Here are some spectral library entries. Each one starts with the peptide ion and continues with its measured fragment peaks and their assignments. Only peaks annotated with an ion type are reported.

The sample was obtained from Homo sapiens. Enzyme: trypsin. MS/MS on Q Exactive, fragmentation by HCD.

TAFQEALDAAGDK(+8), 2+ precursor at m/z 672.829
```text
101.072|206 (Q immonium),
120.081|999 (F immonium),
137.117|57 (y1-H2O),
145.098|299 (a2),
155.082|60 (b2-H2O),
155.128|75 (y1),
173.093|339 (b2),
200.103|122 (AAG internal),
258.110|49 (DAA internal),
270.150|84 (y2),
320.161|66 (b3),
327.174|167 (y3),
398.209|229 (y4),
405.179|53 (FQE internal),
469.248|251 (y5),
504.249|95 (y10-H2O^2+),
578.273|73 (y11-NH3^2+),
584.277|206 (y6),
697.363|192 (y7),
768.398|340 (y8),
879.430|64 (y9-H2O),
897.443|486 (y9),
1007.480|57 (y10-H2O),
1008.477|209 (y10-NH3),
1025.494|137 (y10),
1172.577|120 (y11)
```
Certainty: high

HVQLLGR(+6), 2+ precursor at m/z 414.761
```text
110.072|999 (H immonium),
181.139|96 (y1),
209.140|554 (a2),
221.133|62 (y2-NH3),
228.134|28 (VQ internal),
237.136|207 (b2),
238.161|39 (y2),
334.219|34 (y3-NH3),
347.183|80 (b3-H2O),
351.246|56 (y3),
464.330|109 (y4),
478.274|297 (b4),
575.361|92 (y5-NH3),
591.368|49 (b5),
592.389|474 (y5),
691.458|362 (y6)
```
Certainty: high

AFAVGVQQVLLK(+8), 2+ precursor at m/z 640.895
```text
101.071|55 (Q immonium),
120.081|510 (F immonium),
129.102|55 (VG-CO internal),
137.116|55 (y1-H2O),
143.118|241 (AV-CO internal),
155.127|155 (y1),
157.097|50 (VG internal),
171.113|87 (AV internal),
185.165|20 (VL-CO internal),
191.118|727 (a2),
200.139|51 (VQ-CO internal),
213.160|21 (VL internal),
219.113|999 (b2),
228.135|124 (VQ internal),
257.125|89 (QQ internal),
268.211|101 (y2),
285.156|53 (GVQ internal),
290.150|765 (b3),
318.183|22 (FAV internal),
327.204|21 (AVGV internal),
341.218|30 (QVL internal),
356.193|65 (VQQ internal),
361.223|83 (a4),
381.295|120 (y3),
384.224|21 (VGVQ internal),
389.220|30 (b4),
413.214|48 (GVQQ internal),
446.242|56 (b5),
455.259|26 (VQQV internal),
469.277|32 (QQVL internal),
480.364|85 (y4),
496.326|24 (y9^2+),
591.399|20 (y5-NH3),
608.423|76 (y5),
719.454|68 (y6-NH3),
736.481|192 (y6),
835.552|95 (y7),
875.539|24 (y8-NH3),
892.572|764 (y8),
991.642|206 (y9),
1062.676|192 (y10)
```
Certainty: high

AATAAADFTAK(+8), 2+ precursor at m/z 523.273
```text
115.087|529 (a2),
143.082|568 (b2),
145.097|739 (AT-CO internal),
155.128|431 (y1),
173.092|480 (AT internal),
226.119|526 (b3-H2O),
226.166|233 (y2),
244.130|486 (b3),
660.341|967 (y6),
731.377|999 (y7),
802.406|526 (y8)
```
Certainty: high